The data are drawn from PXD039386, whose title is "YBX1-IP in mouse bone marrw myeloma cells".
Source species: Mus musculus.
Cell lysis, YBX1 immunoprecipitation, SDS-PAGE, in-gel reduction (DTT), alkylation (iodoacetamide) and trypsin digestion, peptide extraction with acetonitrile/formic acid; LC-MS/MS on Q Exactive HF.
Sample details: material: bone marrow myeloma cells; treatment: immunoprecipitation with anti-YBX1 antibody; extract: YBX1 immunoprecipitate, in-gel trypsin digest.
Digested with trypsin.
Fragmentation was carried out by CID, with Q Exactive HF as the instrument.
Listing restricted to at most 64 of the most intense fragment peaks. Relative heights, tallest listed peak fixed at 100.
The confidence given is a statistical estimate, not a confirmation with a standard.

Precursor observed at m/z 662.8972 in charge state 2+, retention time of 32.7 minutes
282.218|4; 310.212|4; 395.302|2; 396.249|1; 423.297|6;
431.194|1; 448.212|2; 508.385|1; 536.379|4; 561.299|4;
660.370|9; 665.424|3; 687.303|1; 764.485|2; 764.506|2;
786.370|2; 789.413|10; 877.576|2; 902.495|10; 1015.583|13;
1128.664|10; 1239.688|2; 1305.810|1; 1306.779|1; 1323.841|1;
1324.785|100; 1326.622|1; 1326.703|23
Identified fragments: 660.370 = y6, 789.413 = y7 +E, 902.495 = y8 +L, 1015.583 = y9 +L, 1128.664 = y10 +L, 310.212 = b3 +VPL, 423.297 = b4 +L, 536.379 = b5 +L, 665.424 = b6 +E, 282.218 = a3, 395.302 = a4, 508.385 = a5, 1324.785 = parent
Interpretation: VPLLLEEQ[+0.9840]GVVK
Certainty: moderate
Neutral mass: 1323.780 Da